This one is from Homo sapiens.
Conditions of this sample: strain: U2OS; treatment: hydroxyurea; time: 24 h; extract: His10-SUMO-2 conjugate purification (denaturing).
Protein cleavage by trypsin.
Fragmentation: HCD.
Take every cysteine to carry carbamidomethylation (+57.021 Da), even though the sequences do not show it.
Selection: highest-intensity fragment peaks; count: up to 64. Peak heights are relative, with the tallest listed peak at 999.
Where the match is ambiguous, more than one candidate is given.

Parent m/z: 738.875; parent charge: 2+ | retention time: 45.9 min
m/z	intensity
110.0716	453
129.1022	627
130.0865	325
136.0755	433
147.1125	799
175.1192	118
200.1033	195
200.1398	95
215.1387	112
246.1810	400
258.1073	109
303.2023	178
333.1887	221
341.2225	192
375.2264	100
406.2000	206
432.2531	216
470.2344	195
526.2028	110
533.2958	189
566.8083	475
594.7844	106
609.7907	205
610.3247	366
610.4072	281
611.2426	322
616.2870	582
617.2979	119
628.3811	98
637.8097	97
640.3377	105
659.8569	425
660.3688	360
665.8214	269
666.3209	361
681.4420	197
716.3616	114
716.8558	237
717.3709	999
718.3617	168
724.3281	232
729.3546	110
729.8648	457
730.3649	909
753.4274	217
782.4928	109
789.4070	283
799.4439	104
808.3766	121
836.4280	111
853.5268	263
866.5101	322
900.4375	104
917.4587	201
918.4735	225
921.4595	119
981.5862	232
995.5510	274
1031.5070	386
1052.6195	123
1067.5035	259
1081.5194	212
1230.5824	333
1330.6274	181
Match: (carb)-DVSHEIIQHEVK
Estimated confidence: very strong
Other contenders: none found
Calculated monoisotopic mass: 1475.7369 Da
Share of listed intensity explained: 49%
Protein match: E3 ubiquitin-protein ligase RBBP6 (RBBP6, Q7Z6E9)
Taxon: Homo sapiens
Precursor neutral mass: 1475.735 Da
Order not fixed by the main ion series: Q8-H9
Peak identities:
147.1125  y1
246.1810  y2
375.2264  y3
640.3377  y5
753.4274  y6
866.5101  y7
995.5510  y8
566.8083  y9(2+)
610.3247  y10(2+)
659.8569  y11(2+)
258.1073  b2
611.2426  b5
724.3281  b6
616.2870  b10(2+)
1330.6274  b11
665.8214  b11(2+)
129.1022  y1-18
130.0865  y1-17
729.8648  precursor-18(2+)
730.3649  precursor-17(2+)
110.0716  Imm-H
666.3209  b11(2+) 13C